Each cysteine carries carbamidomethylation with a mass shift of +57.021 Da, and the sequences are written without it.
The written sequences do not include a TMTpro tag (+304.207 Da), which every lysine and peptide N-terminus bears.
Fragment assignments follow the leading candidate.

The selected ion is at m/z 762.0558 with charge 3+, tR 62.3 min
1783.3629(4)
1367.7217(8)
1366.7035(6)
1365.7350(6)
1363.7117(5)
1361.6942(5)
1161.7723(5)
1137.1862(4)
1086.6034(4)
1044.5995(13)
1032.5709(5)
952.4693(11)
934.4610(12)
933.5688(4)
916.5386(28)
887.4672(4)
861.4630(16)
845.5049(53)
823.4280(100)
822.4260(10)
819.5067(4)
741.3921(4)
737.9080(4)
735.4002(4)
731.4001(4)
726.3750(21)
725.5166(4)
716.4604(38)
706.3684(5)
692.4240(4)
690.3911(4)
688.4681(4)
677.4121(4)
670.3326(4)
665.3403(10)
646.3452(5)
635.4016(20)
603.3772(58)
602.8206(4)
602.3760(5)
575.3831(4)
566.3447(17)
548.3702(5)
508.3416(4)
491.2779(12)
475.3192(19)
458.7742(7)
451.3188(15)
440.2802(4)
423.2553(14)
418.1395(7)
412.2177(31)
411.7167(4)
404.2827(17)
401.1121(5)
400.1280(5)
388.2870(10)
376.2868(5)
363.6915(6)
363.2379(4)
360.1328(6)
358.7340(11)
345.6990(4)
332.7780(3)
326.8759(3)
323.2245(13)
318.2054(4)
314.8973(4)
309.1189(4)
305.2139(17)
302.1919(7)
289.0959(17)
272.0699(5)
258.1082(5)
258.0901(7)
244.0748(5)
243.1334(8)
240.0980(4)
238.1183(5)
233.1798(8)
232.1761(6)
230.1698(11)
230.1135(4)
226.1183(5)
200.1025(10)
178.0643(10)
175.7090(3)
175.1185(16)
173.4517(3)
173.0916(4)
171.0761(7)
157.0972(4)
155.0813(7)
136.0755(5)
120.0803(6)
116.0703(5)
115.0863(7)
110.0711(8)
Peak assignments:
823.4280	y4+
603.3772	b3+
845.5049	b5+
716.4604	b4+
412.2177	y4++
916.5386	b6+
726.3750	y3+
475.3192	b2+
404.2827	b1+
566.3447	y2+
305.2139	intact tag
289.0959	int(QC)
1044.5995	b7+
934.4610	y5-H2O+
952.4693	y5+
200.1025	int(AQ)
243.1334	int(LE)
258.0901	int(PC)
418.1395	int(CQE)
363.6915	y3++
360.1328	int(AQC)
376.2868	a1+
258.1082	int(QE)
400.1280	int(CQE-H2O)
688.4681	a4+
575.3831	a3+
240.0980	int(QE-H2O)
690.3911	int(PCK)
230.1135	int(QE-CO)
Peptide matches:
* VAQLEAQCQEPCKD (secure, 99%)
Formula: C83[13C]14H160N22[15N]4O32S2
Monoisotopic mass: 2283.1484 Da
Mass error: -1.3 ppm
Share of listed intensity explained: 55%
Bond coverage: 11 of 13
Protein match: Fibrinogen gamma chain (FGG, P02679)
Residues: 154-167
Protein's organism: Homo sapiens
Observed mass: 2283.146 Da
Peptide ends: one end was not made by the enzyme
Stretches of unproven order: C8-Q9, K13-D14

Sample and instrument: The sample under study is from Homo sapiens. The peptides result from digestion with trypsin. Tandem mass spectra were obtained on Orbitrap Exploris 480 by means of HCD fragmentation.